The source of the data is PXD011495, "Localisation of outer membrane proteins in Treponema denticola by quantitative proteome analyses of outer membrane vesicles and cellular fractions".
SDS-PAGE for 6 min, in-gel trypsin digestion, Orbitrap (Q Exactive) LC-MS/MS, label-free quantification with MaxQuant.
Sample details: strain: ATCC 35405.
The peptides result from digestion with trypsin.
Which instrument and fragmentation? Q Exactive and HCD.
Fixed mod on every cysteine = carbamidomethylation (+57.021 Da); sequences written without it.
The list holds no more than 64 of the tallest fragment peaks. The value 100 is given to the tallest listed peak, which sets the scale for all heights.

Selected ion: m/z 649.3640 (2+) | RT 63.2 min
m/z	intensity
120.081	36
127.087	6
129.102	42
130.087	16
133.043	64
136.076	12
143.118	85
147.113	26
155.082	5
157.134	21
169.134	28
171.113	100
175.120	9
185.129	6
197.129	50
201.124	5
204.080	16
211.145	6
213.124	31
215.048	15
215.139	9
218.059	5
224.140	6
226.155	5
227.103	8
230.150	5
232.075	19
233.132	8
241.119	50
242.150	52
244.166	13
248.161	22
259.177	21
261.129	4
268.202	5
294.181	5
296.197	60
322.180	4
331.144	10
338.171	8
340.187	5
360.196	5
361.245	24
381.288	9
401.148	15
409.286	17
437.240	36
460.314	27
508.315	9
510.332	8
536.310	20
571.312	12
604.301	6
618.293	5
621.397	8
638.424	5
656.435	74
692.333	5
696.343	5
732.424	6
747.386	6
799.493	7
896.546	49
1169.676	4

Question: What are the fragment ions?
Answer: b(2) 171.113, a(2) 143.118, y(6) 656.435, immonium C(cam) 133.043, int. PVV 296.197, b(3) 242.150, y(8) 896.546, y(1)-18 129.102, int. PE[Methyl]PV 437.240, y(4) 460.314, y(1) 147.113, y(3) 361.245, y(2) 248.161, int. PE[Methyl]PVV 536.310, y(1)-17 130.087, int. CPE[Methyl] 401.148, int. PVVLT 510.332, int. PE[Methyl]P 338.171, y(7) 799.493, b(3)-18 224.140, int. E[Methyl]PV 340.187, y(2)-18 230.150, y(6)-18 638.424

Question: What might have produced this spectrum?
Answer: GLACPE[Methyl]PVVLTK
Estimated confidence: high, 90%

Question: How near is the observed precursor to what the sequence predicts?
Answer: The theoretical value, m/z 649.3629, yields a relative error of +1.8 ppm.

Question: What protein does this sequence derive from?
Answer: UPF0033 domain-containing protein (TDE_2466, Q73JR8), residues 10 to 21.

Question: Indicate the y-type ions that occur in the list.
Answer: y1, y2, y3, y4, y6, y7 and y8.